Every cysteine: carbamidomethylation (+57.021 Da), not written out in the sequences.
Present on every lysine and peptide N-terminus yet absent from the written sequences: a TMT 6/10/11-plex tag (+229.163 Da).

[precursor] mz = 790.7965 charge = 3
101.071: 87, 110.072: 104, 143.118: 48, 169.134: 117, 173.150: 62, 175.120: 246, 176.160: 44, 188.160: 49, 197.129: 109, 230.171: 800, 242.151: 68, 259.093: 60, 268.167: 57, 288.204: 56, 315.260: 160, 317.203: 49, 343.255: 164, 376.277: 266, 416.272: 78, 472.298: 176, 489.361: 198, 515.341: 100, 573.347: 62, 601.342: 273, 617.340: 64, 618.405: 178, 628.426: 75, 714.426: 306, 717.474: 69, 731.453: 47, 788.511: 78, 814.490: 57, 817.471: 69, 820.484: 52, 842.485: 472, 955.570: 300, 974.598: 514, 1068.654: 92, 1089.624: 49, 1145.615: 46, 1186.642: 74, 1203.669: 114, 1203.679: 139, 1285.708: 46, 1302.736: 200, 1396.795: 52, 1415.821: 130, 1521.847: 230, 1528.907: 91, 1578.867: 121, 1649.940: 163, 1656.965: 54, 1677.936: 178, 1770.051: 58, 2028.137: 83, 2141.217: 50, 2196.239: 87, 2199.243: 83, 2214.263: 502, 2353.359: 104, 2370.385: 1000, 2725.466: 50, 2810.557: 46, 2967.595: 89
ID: IEELQLIVNDKSQNLR
Reliability: almost certain, 99%
Modified residues: only the fixed ones | Theoretical neutral mass: 2369.3684 Da | Error: -0.3 ppm | From protein: 26S proteasome regulatory subunit 8 (PSMC5, P62195) | Position in protein: 28-43 | Stretches of unproven order: S12-N14
Identified fragments:
101.071: 87 immonium Q, 110.072: 104 ?, 143.118: 48 ?, 169.134: 117 ?, 173.150: 62 ?, 175.120: 246 y1, 176.160: 44 ?, 188.160: 49 ?, 197.129: 109 ?, 230.171: 800 intact tag, 242.151: 68 LQ internal, 259.093: 60 EE internal, 268.167: 57 ?, 288.204: 56 y2, 315.260: 160 a1, 317.203: 49 ?, 343.255: 164 b1, 376.277: 266 ?, 416.272: 78 ?, 472.298: 176 b2, 489.361: 198 ?, 515.341: 100 ?, 573.347: 62 a3, 601.342: 273 b3, 617.340: 64 y5, 618.405: 178 ?, 628.426: 75 ?, 714.426: 306 b4, 717.474: 69 ?, 731.453: 47 ?, 788.511: 78 ?, 814.490: 57 a5, 817.471: 69 ?, 820.484: 52 ?, 842.485: 472 b5, 955.570: 300 b6, 974.598: 514 y6, 1068.654: 92 b7, 1089.624: 49 y7, 1145.615: 46 ?, 1186.642: 74 y8-NH3, 1203.669: 114 y8, 1203.679: 139 ?, 1285.708: 46 y9-NH3, 1302.736: 200 y9, 1396.795: 52 b10, 1415.821: 130 y10, 1521.847: 230 ?, 1528.907: 91 y11, 1578.867: 121 ?, 1649.940: 163 ?, 1656.965: 54 y12, 1677.936: 178 ?, 1770.051: 58 y13, 2028.137: 83 y15, 2141.217: 50 ?, 2196.239: 87 ?, 2199.243: 83 ?, 2214.263: 502 ?, 2353.359: 104 ?, 2370.385: 1000 prec, 2725.466: 50 ?, 2810.557: 46 ?, 2967.595: 89 ?

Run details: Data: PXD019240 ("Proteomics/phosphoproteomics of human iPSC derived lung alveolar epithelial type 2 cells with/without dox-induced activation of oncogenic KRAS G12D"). Species of origin: Homo sapiens. The sample: strain: iPSC line with NKX2-1 GFP and SFTPC tdTomato reporters; material: iPSC-derived alveolar epithelial type 2 cells; genotype: doxycycline-inducible KRAS G12D in AAVS1; extract: whole proteome; tmt mix: doxycycline vs vehicle. The peptides come from proteins digested with trypsin. Measurements were performed with Q Exactive HF-X as the instrument. The peak lists were processed by MaxQuant, which moves fragments of known charge to their 1+ m/z.